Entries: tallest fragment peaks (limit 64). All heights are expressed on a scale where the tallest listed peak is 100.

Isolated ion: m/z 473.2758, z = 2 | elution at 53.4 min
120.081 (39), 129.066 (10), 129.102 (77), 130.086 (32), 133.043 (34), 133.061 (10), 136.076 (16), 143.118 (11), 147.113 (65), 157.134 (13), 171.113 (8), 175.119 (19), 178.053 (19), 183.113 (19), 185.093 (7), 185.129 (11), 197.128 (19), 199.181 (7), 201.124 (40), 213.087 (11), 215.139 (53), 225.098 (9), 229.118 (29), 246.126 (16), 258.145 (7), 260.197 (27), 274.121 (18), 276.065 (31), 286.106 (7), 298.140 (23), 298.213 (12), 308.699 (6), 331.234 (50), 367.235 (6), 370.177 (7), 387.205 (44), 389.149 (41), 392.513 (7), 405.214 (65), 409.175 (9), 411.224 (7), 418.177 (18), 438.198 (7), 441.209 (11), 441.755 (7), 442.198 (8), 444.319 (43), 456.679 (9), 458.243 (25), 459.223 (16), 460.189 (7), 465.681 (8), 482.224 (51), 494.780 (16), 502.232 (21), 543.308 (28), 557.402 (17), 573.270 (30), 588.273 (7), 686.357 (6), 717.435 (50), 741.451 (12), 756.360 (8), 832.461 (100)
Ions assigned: 147.113 -> y1 | 260.197 -> y2 | 331.234 -> y3 | 444.319 -> y4 | 557.402 -> y5 | 717.435 -> y6 | 832.461 -> y7 | 229.118 -> b2 | 389.149 -> b3 | 502.232 -> b4 | 686.357 -> b6 | 129.102 -> y1-H2O | 130.086 -> y1-NH3 | 201.124 -> a2 | 298.213 -> int(IIA) | 387.205 -> int(C[Carbamidomethyl]II) | 458.243 -> int(C[Carbamidomethyl]IIA) | 133.043 -> imm. C(cam)
Likeliest peptide: IDC[Carbamidomethyl]IIAIK 99%
Modified residues: carbamidomethylation on C3 | Mass error: +0.6 ppm | Share of listed intensity explained: 49% | Cleavages seen: 7 of 7 | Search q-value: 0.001 | Cleavage: one end was not made by the enzyme

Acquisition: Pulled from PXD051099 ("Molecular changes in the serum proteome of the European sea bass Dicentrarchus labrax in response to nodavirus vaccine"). Origin (species): Dicentrarchus labrax. Experimental condition: material: blood serum. The digest was prepared with trypsin. Measurements were performed with Orbitrap Exploris 480 as the instrument.